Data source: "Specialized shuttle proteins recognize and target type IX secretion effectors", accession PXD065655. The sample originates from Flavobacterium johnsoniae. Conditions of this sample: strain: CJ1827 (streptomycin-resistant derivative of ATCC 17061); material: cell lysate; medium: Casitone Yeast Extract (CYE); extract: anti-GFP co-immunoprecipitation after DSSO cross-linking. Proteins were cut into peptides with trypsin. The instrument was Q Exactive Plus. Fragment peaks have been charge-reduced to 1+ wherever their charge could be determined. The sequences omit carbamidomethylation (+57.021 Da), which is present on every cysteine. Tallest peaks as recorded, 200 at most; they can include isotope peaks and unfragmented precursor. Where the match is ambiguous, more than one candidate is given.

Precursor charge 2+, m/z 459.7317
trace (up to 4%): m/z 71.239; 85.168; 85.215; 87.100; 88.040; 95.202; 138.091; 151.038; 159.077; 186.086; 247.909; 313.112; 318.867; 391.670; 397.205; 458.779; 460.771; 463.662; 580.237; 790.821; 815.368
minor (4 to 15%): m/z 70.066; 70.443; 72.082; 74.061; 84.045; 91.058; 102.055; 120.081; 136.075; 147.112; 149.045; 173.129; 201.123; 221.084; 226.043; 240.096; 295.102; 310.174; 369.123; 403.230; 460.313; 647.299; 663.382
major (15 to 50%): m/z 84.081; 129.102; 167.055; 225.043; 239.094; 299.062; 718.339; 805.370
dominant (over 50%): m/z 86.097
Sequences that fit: {"LSASYSYK": "almost certain, 99%"}
Calculated monoisotopic mass: 917.4494 Da; Mass error: -0.7 ppm; Bonds covered: 6 of 7; Source protein: T9SS type B sorting domain-containing protein (Fjoh_4934, A5FA40); Location: 304-311; Species: Flavobacterium johnsoniae; Precursor neutral mass: 917.449 Da
Matched peaks:
m/z 86.10: Imm-L/I
m/z 718.34: y6
m/z 805.37: y7
m/z 84.08: Imm-K-NH3
m/z 129.10: y1-H2O
m/z 136.08: Imm-Y
m/z 147.11: y1
m/z 173.13: a2
m/z 647.30: y5
m/z 201.12: b2
m/z 310.17: y2
m/z 397.21: y3
m/z 87.10: Imm-L/I+i